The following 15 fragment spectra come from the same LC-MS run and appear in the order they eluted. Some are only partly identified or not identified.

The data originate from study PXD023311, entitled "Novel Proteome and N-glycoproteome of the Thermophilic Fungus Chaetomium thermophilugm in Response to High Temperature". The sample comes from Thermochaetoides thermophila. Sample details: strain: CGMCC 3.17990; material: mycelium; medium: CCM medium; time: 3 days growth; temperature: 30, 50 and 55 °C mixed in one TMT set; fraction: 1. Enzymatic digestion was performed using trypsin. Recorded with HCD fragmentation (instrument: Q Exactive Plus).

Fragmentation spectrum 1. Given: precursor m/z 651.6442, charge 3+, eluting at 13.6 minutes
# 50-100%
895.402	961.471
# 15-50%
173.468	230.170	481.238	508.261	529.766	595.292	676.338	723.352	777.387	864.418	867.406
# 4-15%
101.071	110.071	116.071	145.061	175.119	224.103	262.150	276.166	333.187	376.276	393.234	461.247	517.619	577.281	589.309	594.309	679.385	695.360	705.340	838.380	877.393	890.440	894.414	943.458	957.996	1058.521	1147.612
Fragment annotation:
imm(Q): 101.071
y(1): 175.119
intact tag: 230.170
y(2): 262.150
y(3): 333.187
b(1): 393.234
y(4): 461.247
y(9)^2: 481.238
b(2): 508.261
y(10)^2: 529.766
b(3)-18: 577.281
y(5): 589.309
b(3): 595.292
y(6): 676.338
a(4): 695.360
b(4)-18: 705.340
b(4): 723.352
y(7): 777.387
b(5): 838.380
y(8): 864.418
a(6): 867.406
b(6)-18: 877.393
b(6): 895.402
y(9)-18: 943.458
y(9): 961.471
y(10): 1058.521
Rank 1: (+229.16)-YN(+0.98)SQN(+0.98)GPPSTSQQASR, probability 0.99

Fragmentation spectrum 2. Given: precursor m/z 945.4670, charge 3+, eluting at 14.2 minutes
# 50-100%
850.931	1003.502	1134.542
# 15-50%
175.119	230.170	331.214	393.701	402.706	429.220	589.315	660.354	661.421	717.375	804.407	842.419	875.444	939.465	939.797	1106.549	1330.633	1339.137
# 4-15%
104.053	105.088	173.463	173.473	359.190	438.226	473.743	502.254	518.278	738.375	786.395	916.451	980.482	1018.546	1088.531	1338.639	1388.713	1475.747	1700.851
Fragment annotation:
imm(M): 104.053
y(1): 175.119
intact tag: 230.170
y(3)^2: 331.214
b(4): 518.278
b(5): 589.315
b(6): 660.354
y(3): 661.421
b(7): 717.375
y(11)^2: 738.375
b(8)-18: 786.395
b(8): 804.407
y(14)-17^2: 842.419
y(14)^2: 850.931
b(9): 875.444
y(15)^2: 916.451
precursor-18^3: 939.465
precursor-17^3: 939.797
y(17)^2: 980.482
b(11): 1003.502
y(6): 1018.546
a(12): 1106.549
b(12): 1134.542
b(25)^2: 1330.633
y(10): 1388.713
y(11): 1475.747
y(14): 1700.851
Rank 1: (+229.16)-GGSSAAGSAAGMPGASGNAQNQDK(+229.16)ER, probability 0.99

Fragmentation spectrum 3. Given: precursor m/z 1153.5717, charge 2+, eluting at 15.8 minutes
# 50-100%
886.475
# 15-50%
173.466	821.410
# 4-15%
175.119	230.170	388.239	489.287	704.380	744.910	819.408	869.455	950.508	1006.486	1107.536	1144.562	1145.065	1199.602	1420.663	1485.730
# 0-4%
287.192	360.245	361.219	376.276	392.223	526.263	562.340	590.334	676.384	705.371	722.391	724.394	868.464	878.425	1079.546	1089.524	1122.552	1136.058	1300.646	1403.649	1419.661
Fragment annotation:
y(1): 175.119
intact tag: 230.170
b(1): 287.192
a(2): 360.245
y(3): 361.219
b(2): 388.239
b(3): 489.287
int. PSGGQV: 526.263
a(4): 562.340
b(4): 590.334
a(5): 676.384
b(5): 704.380
b(6): 819.408
y(9)-18: 868.464
y(9)-17: 869.455
y(9): 886.475
y(12): 1199.602
y(13): 1300.646
y(15): 1485.730
Rank 1: (+229.16)-GTTTNN(+0.98)GQTPTDPSGGQVSVR with an M+2 precursor, probability 0.85

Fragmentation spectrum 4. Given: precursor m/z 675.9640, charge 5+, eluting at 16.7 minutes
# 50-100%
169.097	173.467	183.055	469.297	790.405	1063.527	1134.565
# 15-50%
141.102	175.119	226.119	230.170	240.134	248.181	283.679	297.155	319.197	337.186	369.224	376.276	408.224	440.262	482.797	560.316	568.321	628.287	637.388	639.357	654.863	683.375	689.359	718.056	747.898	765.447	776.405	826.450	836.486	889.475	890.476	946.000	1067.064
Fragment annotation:
y(1): 175.119
intact tag: 230.170
int. QAP: 297.155
y(3): 369.224
y(4): 440.262
b(4)^2: 482.797
y(5): 568.321
y(6): 639.357
b(8)^2: 654.863
b(9)^2: 683.375
b(15)^3: 718.056
b(10)^2: 747.898
b(11)^2: 776.405
Rank 1: (+229.16)-VK(+229.16)YDTAGDGEGADGK(+229.16)PASQAQAQAPPR with an M+3 precursor, probability 0.85

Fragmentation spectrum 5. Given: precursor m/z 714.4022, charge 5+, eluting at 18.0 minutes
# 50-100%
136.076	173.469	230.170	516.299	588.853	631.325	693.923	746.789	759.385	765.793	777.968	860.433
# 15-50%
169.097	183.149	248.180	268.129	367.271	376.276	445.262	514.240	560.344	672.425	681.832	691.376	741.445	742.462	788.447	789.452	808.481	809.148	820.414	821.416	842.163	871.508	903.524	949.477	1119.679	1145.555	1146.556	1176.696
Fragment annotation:
int. PA: 169.097
intact tag: 230.170
y(2)^2: 367.271
y(1): 376.276
b(2): 445.262
b(3): 516.299
y(6)^2: 560.344
y(7)^2: 588.853
b(4): 631.325
y(9)^2: 693.923
y(15)^3: 746.789
b(5): 759.385
y(16)^3: 765.793
y(11)^2: 777.968
y(17)^3: 808.481
y(18)^3: 842.163
b(6): 860.433
y(20)^3: 903.524
y(6): 1119.679
b(9): 1145.555
y(7): 1176.696
Rank 1: (+229.16)-QSAN(+0.98)QTPSTQGPTQK(+229.16)PAPIGPSSDK(+229.16)K(+229.16), probability 0.98

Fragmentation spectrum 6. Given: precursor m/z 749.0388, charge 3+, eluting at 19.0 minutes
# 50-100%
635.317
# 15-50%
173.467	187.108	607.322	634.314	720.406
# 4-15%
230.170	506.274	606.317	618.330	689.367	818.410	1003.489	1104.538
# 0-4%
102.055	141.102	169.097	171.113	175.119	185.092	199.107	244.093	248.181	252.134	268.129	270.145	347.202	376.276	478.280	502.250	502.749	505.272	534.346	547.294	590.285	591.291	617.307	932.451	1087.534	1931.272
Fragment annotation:
imm(E): 102.055
y(2)-18: 169.097
y(2): 187.108
intact tag: 230.170
y(3)-18: 270.145
b(3): 547.294
b(4): 618.330
b(5): 689.367
b(6): 818.410
b(7): 932.451
b(8): 1003.489
b(9): 1104.538
Rank 1: (+229.16)-ESTAAENATPSTTTPATPTPA, probability 0.90

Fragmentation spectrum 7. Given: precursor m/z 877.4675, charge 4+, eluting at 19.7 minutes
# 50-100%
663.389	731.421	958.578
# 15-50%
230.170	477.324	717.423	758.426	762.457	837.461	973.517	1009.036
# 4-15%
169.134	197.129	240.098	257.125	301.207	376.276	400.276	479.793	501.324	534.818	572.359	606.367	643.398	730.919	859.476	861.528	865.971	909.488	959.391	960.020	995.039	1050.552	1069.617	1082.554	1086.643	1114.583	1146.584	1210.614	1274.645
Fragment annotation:
int. PV-28: 169.134
int. PV: 197.129
intact tag: 230.170
int. QQ: 257.125
b(1): 301.207
y(1): 376.276
b(2): 400.276
y(2): 477.324
y(7)^2: 479.793
b(3): 501.324
y(8)-18^2: 534.818
b(4): 572.359
y(3): 606.367
b(5): 643.398
y(4): 663.389
b(11)^2: 731.421
b(6): 758.426
y(5): 762.457
b(13)^2: 837.461
b(7): 859.476
y(6): 861.528
b(14)^2: 865.971
b(15)^2: 909.488
y(7): 958.578
b(16)^2: 973.517
b(17)^2: 1009.036
y(8)-17: 1069.617
b(18)^2: 1082.554
y(8): 1086.643
b(19)^2: 1146.584
b(20)^2: 1210.614
b(21)^2: 1274.645
Rank 1: (+229.16)-AVTAADTTSGK(+229.16)PN(+0.98)GSQAM(+15.99)QQQPVVGETK(+229.16) with an M+1 precursor, probability 0.90

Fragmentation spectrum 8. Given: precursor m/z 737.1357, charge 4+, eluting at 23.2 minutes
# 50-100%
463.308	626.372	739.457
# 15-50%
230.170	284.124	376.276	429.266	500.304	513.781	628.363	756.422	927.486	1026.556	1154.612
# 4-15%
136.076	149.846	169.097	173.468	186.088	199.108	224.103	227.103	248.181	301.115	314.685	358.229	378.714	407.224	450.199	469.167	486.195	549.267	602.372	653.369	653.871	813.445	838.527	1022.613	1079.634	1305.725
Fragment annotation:
imm(Y): 136.076
int. QG: 186.088
int. PE-28: 199.108
int. PE: 227.103
intact tag: 230.170
int. PEG: 284.124
int. GQN(+0.98): 301.115
b(1): 358.229
y(1): 376.276
b(2): 429.266
y(2): 463.308
b(3): 500.304
y(3): 626.372
b(4): 628.363
y(10)^2: 653.369
y(10)^2+i: 653.871
y(4): 739.457
b(5): 756.422
b(6): 813.445
y(5): 838.527
b(7): 927.486
y(7): 1022.613
b(8): 1026.556
y(8): 1079.634
b(9): 1154.612
y(10): 1305.725
Rank 1: (+229.16)-QAAQQGNVQGQN(+0.98)GQPEGPSVIYSK(+229.16) with an M+1 precursor, probability 0.75; or (+229.16)-QAAQQGNVQGQNGQPEGPSVIYSK(+229.16) with an M+2 precursor, probability 0.05
Either deamidation, or the instrument picked a heavier isotope.

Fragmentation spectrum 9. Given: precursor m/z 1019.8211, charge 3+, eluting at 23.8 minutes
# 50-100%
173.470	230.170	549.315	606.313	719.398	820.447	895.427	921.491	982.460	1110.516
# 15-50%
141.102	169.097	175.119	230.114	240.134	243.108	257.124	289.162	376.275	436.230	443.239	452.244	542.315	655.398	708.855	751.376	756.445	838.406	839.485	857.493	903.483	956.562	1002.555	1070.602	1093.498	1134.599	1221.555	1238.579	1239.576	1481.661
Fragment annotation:
y(1): 175.119
int. TQ: 230.114
intact tag: 230.170
int. QQ: 257.124
y(2): 289.162
y(3): 436.230
b(3)-64: 542.315
y(4): 549.315
b(3): 606.313
b(4)-64: 655.398
b(4): 719.398
y(6): 751.376
b(5)-64: 756.445
b(5): 820.447
y(7): 838.406
b(6)-64: 857.493
y(8): 895.427
b(6)-18: 903.483
b(6): 921.491
b(7)-64: 956.562
y(9): 982.460
b(7)-18: 1002.555
b(8)-64: 1070.602
y(10)-17: 1093.498
y(10): 1110.516
b(8): 1134.599
y(11)-17: 1221.555
y(11): 1238.579
y(11)+i: 1239.576
y(13): 1481.661
Rank 1: (+229.16)-M(+15.99)TQLTTVNN(+0.98)QGAAN(+0.98)QQQSGSSDLFNR, probability 0.35; or (+229.16)-M(+15.99)TQLTTVNN(+0.98)QGAANQ(+0.98)QQSGSSDLFNR, probability 0.20; or (+229.16)-M(+15.99)TQLTTVNNQ(+0.98)GAAN(+0.98)QQQSGSSDLFNR, probability 0.15; or (+229.16)-M(+15.99)TQLTTVNNQGAANQQ(+0.98)QSGSSDLFNR with an M+1 precursor, probability 0.10

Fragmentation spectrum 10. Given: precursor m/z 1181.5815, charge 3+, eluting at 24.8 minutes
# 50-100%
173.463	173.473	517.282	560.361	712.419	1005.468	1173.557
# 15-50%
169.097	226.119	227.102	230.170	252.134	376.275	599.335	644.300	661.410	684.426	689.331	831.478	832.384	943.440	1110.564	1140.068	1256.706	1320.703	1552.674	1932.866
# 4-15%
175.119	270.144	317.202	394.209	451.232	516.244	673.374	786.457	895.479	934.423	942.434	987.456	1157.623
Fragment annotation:
intact tag: 230.170
int. PAT-18: 252.134
int. PAT: 270.144
y(1): 376.275
b(3): 517.282
y(3): 560.361
y(4): 661.410
b(5): 689.331
y(6)-64: 831.478
y(6): 895.479
b(8): 934.423
b(9)-18: 987.456
b(9): 1005.468
y(8): 1110.564
b(11): 1173.557
y(10)-64: 1256.706
y(10): 1320.703
Rank 1: (+229.16)-TAN(+0.98)GN(+0.98)GTSAPAPATYTVDSNTPLNTSM(+15.99)TPSK(+229.16), probability 0.85

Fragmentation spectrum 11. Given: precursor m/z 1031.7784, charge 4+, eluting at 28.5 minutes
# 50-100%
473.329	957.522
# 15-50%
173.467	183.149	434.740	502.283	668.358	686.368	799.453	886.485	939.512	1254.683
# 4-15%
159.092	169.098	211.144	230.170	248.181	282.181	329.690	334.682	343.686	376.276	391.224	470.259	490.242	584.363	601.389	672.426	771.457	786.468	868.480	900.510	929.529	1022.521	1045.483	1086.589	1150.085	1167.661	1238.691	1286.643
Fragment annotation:
imm(W): 159.092
int. AP: 169.098
int. PI-28: 183.149
int. PI: 211.144
intact tag: 230.170
int. API: 282.181
y(1): 376.276
y(2): 473.329
int. PSAPH: 490.242
b(3): 502.283
y(3)-17: 584.363
y(3): 601.389
b(5)-18: 668.358
y(4): 672.426
b(5): 686.368
a(6): 771.457
y(5): 786.468
b(6): 799.453
b(7)-18: 868.480
b(7): 886.485
y(6): 900.510
a(8): 929.529
b(8)-18: 939.512
b(8): 957.522
y(16)^2: 1022.521
y(7): 1086.589
y(19)^2: 1150.085
b(10): 1167.661
b(11): 1238.691
y(9): 1254.683
Rank 1: (+229.16)-TGNPSISAPIAN(+0.98)GAASANPSAPHPASNWPAWNNAQPK(+229.16) with an M+1 precursor, probability 0.50; or (+229.16)-TGNPSISAPIANGAASAN(+0.98)PSAPHPASNWPAWNNAQPK(+229.16) with an M+1 precursor, probability 0.30; or (+229.16)-TGNPSISAPIAN(+0.98)GAASAN(+0.98)PSAPHPASNWPAWNNAQPK(+229.16), probability 0.10
Either deamidation, or the instrument picked a heavier isotope.

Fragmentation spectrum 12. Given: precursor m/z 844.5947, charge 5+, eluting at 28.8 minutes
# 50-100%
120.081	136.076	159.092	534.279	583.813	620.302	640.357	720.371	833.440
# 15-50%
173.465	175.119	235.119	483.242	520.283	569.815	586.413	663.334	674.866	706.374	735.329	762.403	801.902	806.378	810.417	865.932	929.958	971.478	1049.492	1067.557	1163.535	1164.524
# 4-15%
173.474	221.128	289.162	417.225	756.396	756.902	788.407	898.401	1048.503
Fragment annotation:
imm(F): 120.081
imm(Y): 136.076
imm(W): 159.092
y(1): 175.119
int. PH: 235.119
y(2): 289.162
y(4): 483.242
b(8)^2: 534.279
b(9)^2: 583.813
y(5): 620.302
b(10)^2: 640.357
b(4): 663.334
b(11)^2: 720.371
y(6): 735.329
b(5): 762.403
b(12)^2: 801.902
b(6): 833.440
b(13)^2: 865.932
b(14)^2: 929.958
b(15)-18^2: 971.478
y(9): 1049.492
b(8): 1067.557
y(10): 1163.535
Rank 1: (+229.16)-AC(+57.02)TTVAPHVLC(+57.02)YQQTFWNSN(+0.98)GNYINSNLN(+0.98)HGHNR, probability 0.40; or (+229.16)-AC(+57.02)TTVAPHVLC(+57.02)YQQTFWNSNGN(+0.98)YINSNLN(+0.98)HGHNR, probability 0.15; or (+229.16)-AC(+57.02)TTVAPHVLC(+57.02)YQQTFWNSNGNYIN(+0.98)SNLN(+0.98)HGHNR, probability 0.15; or (+229.16)-AC(+57.02)TTVAPHVLC(+57.02)YQQTFWN(+0.98)SNGNYINSNLN(+0.98)HGHNR, probability 0.10
Positional isomers that this scan does not fully resolve.

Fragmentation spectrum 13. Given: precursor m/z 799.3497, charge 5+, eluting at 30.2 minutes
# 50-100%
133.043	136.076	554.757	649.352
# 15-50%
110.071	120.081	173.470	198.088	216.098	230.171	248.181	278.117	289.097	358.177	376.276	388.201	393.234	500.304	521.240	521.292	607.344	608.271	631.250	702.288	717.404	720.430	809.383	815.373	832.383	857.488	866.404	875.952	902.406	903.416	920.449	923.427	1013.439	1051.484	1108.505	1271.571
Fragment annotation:
imm(C(cam)): 133.043
imm(Y): 136.076
int. SQ-18: 198.088
int. SQ: 216.098
intact tag: 230.171
y(2): 278.117
int. QC(+57.02): 289.097
int. PPY: 358.177
b(1): 393.234
int. PPYY: 521.240
b(2): 521.292
int. PPYYS: 608.271
int. PGSTC(+57.02)Q: 631.250
b(3): 649.352
b(4): 809.383
b(5): 866.404
b(6): 923.427
y(8): 1013.439
b(7): 1051.484
b(8): 1108.505
b(9): 1271.571
Rank 1: (+229.16)-YQQC(+57.02)GGQGYTGC(+57.02)TQC(+57.02)VPGSTC(+57.02)QAISPPYYSQC(+57.02)V with an M+1 precursor, probability 0.85

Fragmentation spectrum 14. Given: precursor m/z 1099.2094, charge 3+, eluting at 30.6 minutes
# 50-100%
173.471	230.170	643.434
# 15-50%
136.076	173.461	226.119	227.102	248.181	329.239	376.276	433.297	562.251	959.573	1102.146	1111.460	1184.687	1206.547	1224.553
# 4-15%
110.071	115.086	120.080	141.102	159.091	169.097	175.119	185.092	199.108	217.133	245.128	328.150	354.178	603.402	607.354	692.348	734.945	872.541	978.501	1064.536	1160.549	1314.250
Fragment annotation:
imm(F): 120.080
intact tag: 230.170
int. PET: 328.150
b(1): 329.239
y(1): 376.276
y(2): 433.297
int. PFTTD: 562.251
y(4): 643.434
y(6): 872.541
y(7): 959.573
y(9): 1184.687
Rank 1: (+229.16)-VPC(+57.02)M(+15.99)N(+0.98)C(+57.02)TLPFTTDPETPQSTQPLGK(+229.16) with an M+1 precursor, probability 0.90

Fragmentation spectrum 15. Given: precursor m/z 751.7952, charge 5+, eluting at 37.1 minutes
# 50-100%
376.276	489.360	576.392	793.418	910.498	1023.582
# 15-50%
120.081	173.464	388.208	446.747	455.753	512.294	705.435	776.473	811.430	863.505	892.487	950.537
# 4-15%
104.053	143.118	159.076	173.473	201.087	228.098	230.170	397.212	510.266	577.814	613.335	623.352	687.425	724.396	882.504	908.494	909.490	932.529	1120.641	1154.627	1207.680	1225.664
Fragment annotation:
imm(M): 104.053
imm(F): 120.081
int. SA: 159.076
int. AE: 201.087
intact tag: 230.170
y(1): 376.276
y(2): 489.360
y(3): 576.392
y(4)-18: 687.425
y(4): 705.435
y(5): 776.473
y(6): 863.505
b(6): 908.494
b(6)+i: 909.490
b(6)+2i: 910.498
y(7)-18: 932.529
y(7): 950.537
y(9): 1120.641
y(10): 1207.680
Rank 1: (+229.16)-YN(+0.98)LTSVLMAMGITDVFSSSANLSGISSAESLK(+229.16) with an M+2 precursor, probability 0.75; or (+229.16)-YNLTSVLMAMGITDVFSSSAN(+0.98)LSGISSAESLK(+229.16) with an M+2 precursor, probability 0.05; or (+229.16)-YNLTSVLMAMGITDVFSSSANLSGISSAESLK(+229.16) with an M+3 precursor, probability 0.05
Either deamidation, or the instrument picked a heavier isotope.